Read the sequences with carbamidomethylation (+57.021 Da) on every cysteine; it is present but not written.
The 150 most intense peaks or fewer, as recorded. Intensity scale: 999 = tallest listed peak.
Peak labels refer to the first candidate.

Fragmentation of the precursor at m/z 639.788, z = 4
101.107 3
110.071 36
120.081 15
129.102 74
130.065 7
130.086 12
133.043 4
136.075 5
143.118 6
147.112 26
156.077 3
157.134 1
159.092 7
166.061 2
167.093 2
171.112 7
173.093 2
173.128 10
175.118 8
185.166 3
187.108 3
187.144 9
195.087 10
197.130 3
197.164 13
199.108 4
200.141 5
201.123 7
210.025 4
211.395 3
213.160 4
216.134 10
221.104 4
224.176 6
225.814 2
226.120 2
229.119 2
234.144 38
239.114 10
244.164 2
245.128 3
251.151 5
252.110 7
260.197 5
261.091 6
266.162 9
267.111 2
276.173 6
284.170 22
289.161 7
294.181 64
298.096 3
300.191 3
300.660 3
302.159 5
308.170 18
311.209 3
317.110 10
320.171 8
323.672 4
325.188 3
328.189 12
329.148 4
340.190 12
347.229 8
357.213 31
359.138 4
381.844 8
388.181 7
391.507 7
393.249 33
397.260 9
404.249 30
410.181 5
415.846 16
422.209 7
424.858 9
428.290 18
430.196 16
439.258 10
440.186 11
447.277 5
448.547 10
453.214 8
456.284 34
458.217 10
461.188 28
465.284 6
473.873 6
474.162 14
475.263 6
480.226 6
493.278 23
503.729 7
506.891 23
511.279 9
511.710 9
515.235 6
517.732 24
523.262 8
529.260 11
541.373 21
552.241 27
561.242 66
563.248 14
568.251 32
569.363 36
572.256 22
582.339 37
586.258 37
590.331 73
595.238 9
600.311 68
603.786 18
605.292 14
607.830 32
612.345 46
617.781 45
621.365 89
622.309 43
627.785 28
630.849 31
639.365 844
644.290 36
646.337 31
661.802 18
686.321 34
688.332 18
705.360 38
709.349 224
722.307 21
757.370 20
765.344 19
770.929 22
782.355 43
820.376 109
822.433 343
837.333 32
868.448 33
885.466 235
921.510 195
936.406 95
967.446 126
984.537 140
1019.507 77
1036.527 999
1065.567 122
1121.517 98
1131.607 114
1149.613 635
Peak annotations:
y8: 967.446
y7: 820.376
y10-CH4SO: 1121.517
y1-H2O: 129.102
y5: 590.331
b10^2: 561.242
b11^2: 617.781
b7: 782.355
y2: 234.144
y6: 705.360
H immonium: 110.071
b12^2: 686.321
y4: 404.249
b10-H2O^2: 552.241
y1: 147.112
b13^3: 506.891
b7-NH3: 765.344
y11^2: 661.802
y6-NH3: 688.332
F immonium: 120.081
b6-NH3: 605.292
y1-NH3: 130.086
y2-H2O: 216.134
a2: 173.128
y3: 347.229
b3-H2O: 320.171
W immonium: 159.092
b2: 201.123
b9^2: 503.729
C(cam) immonium: 133.043
K immonium: 101.107
Best match: VTHNGLCHSDLHM[+15.9949]AFDDWGISK
Match confidence: near certain, 99%
Mods: oxidation on M13
Molecular formula: C110H162N32O35S2
Monoisotopic mass: 2555.1322 Da
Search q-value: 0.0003
Neutral mass: 2555.123 Da

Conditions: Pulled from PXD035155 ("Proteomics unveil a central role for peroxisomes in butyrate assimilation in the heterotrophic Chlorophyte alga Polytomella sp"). organism=Polytomella sp. SAG 198.80. Recorded for this sample: strain: SAG 198.80; material: cells; medium: HBP medium with butyrate (1 gC/L); time: exponential growth phase. The peptides come from proteins digested with trypsin. Mass spectrometer: Q Exactive HF.